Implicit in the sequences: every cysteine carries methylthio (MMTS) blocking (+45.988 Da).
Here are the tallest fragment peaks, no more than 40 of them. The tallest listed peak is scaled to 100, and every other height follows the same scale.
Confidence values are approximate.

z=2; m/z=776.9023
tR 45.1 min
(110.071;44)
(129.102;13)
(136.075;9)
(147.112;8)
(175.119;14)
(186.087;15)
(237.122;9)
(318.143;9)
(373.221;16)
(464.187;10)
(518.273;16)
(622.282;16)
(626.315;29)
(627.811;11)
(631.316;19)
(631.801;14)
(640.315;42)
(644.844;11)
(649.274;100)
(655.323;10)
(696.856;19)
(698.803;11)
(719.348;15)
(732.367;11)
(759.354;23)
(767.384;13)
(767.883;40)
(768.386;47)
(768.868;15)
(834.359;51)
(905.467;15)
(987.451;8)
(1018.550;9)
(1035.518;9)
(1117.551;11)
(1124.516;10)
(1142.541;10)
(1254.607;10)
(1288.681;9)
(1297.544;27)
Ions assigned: 768.386 [precursor-NH3(2+)], 110.071 [H immonium], 518.273 [y4], 905.467 [y7], 767.384 [b7-H2O], 129.102 [y1-H2O], 644.844 [y11(2+)], 655.323 [y5], 1018.550 [y8], 318.143 [b3-H2O], 237.122 [a2], 1288.681 [y11], 136.075 [Y immonium], 147.112 [y1]
Rank 1: YTAAQLHLHWGQK (0.99)
Mods: none; Chemical formula: C72H105N21O18; Mass error: -3.0 ppm; Bond coverage: 6 of 12; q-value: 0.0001; Observed mass: 1551.790 Da; Order not shown by the fragments: Y1-T2, A3-Q5, H7-L8, W10-Q12

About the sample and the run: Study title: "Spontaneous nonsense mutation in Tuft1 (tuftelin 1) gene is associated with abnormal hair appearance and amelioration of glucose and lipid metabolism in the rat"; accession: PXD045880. The sample is from Rattus norvegicus. Sample conditions: strain: BXH6 recombinant inbred; material: liver; genotype: wild type. The sample was digested using trypsin. Instrument: Orbitrap Exploris 480 (fragmentation by HCD).